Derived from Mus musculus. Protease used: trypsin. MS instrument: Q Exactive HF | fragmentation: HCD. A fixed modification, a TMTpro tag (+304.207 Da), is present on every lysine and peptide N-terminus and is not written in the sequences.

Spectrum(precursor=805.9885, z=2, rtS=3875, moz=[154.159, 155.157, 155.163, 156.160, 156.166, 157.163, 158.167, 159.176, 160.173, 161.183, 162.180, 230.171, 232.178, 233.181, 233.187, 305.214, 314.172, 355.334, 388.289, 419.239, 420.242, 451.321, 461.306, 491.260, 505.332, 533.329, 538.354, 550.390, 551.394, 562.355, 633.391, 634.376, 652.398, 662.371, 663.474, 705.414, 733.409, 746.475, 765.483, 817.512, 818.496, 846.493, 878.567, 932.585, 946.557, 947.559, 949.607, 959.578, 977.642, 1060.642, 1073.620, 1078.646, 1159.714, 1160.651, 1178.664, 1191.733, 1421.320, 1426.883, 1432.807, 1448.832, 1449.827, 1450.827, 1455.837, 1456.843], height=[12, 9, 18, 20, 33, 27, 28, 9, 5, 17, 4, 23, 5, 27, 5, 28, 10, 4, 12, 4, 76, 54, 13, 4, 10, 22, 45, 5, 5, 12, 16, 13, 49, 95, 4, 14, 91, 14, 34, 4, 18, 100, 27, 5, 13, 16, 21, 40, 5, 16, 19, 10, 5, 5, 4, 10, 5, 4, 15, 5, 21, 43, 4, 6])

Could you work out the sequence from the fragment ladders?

Neutral mass 1609.962 Da (precursor m/z 805.9885, 2+).

The y-ion series, read from the C-terminus, with a start of 19.018 (water plus a proton):
y1 451.321: +432.303 = K(+304.21)
y2 538.354: +87.033 = S
y3 652.398: +114.044 = N
y4 765.483: +113.085 = L/I
y5 878.567: +113.084 = L/I
y6 949.607: +71.040 = A
y7 1078.646: +129.039 = E
y8 1191.733: +113.087 = L/I
Delta mass, final y ion to intact peptide (MH+): 419.24 = D with the terminal +304.21

b series, reading in from the N-terminus, initial value a proton (1.007):
b1 420.242: +419.235 = D with the terminal +304.21
b2 533.329: +113.087 = L/I
b3 662.371: +129.042 = E
b4 733.409: +71.038 = A
b5 846.493: +113.084 = L/I
b6 959.578: +113.085 = L/I
b7 1073.620: +114.042 = N
b8 1160.651: +87.031 = S
Gap between the last b ion and the whole peptide (MH+, less water): 432.31 = K(+304.21)

Peptide match DLEALLNSK; calc. mass 1609.954 Da. These steps cannot tell L from I.

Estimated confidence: firm
Identified fragments:
b5+ 846.493
b3+ 662.371
b4+ 733.409
b1+ 420.242
y1+ 451.321
y3+ 652.398
y2+ 538.354
b6+ 959.578
y4+ 765.483
tag ion 305.214
y5+ 878.567
b2+ 533.329
y6+ 949.607
b7+ 1073.620
a5+ 818.496
y7-H2O+ 1060.642
a4+ 705.414
a3+ 634.376
a2+ 505.332
y8+ 1191.733
int(LEA) 314.172
y7+ 1078.646
y6-NH3+ 932.585
b8+ 1160.651